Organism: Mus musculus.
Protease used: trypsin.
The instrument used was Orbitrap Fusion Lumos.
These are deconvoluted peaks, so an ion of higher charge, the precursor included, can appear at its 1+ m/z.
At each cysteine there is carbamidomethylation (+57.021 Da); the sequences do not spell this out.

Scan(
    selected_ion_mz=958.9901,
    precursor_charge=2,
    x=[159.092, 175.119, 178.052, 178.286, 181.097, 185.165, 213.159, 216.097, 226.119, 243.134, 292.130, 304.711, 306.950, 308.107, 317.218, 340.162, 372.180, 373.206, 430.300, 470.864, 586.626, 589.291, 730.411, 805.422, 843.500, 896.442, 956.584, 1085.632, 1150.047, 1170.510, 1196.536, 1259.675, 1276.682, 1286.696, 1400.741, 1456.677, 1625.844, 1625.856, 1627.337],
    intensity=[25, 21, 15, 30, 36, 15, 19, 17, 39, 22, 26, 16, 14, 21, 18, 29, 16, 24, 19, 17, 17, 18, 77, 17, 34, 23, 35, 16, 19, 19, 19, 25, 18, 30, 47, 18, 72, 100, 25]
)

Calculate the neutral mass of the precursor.
1915.966 Da, where the mass equals 2 times (m/z − 1.00728).

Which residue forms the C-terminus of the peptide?
Lysine (K)

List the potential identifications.
YQPQNSNELIGNELAVK
Match confidence: 99%

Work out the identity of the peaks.
ion	m/z
b2	292.13
y3	317.22
int. PQN	340.16
y4	430.30
y7	730.41
y8	843.50
y9	956.58
y10	1085.63
y12	1286.70
y13	1400.74
y15	1625.84

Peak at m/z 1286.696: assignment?
Ion: y12. m/z: 1286.696. Corresponds to the last 12 residues (SNELIGNELAVK), charge 1+.

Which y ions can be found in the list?
y3, y4, y7, y8, y9, y10, y12, y13 and y15.